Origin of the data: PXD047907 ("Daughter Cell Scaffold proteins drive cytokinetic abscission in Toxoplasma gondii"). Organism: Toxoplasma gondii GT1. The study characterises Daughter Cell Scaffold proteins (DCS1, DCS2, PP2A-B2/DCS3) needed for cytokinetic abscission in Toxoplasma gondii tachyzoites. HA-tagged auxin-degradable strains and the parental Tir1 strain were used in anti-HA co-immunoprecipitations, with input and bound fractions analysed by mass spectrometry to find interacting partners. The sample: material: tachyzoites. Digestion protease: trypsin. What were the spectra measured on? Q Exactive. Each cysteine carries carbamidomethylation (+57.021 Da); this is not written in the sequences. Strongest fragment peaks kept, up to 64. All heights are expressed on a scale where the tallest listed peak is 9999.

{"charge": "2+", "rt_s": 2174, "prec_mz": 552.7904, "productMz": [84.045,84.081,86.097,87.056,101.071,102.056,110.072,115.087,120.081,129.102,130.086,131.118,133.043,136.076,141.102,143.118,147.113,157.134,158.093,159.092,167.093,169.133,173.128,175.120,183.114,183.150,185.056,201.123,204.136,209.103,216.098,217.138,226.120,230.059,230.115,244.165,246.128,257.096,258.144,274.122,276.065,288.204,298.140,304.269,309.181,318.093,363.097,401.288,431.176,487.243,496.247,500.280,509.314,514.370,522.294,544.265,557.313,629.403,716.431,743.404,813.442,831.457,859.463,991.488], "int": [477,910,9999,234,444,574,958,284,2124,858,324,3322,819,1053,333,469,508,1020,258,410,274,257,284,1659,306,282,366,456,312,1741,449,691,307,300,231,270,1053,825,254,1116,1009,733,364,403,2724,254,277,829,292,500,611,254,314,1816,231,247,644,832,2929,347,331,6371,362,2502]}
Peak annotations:
  86.097 imm. L/I
  133.043 imm. C(cam)
  158.093 y1-NH3
  175.120 y1
  246.128 a2
  274.122 b2
  276.065 int(CD)
  288.204 y2
  318.093 int(DSD)
  363.097 int(CDS)
  401.288 y3
  431.176 int(DSDL)
  487.243 y8-H2O++
  496.247 y8++
  514.370 y4
  629.403 y5
  716.431 y6
  813.442 y7-H2O
  831.457 y7
  991.488 y8
Ranking:
* LCDSDLLLR, 0.99
PTMs: only the fixed ones | Molecular formula: C46H81N13O16S | Theoretical neutral mass: 1103.5645 Da | Precursor error: +1.6 ppm | Matched intensity: 55% | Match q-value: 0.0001 | Source protein: Uncharacterized protein (TGGT1_244690, S7VMU7) | Position in protein: 201-209 | Residues the ladder does not order: none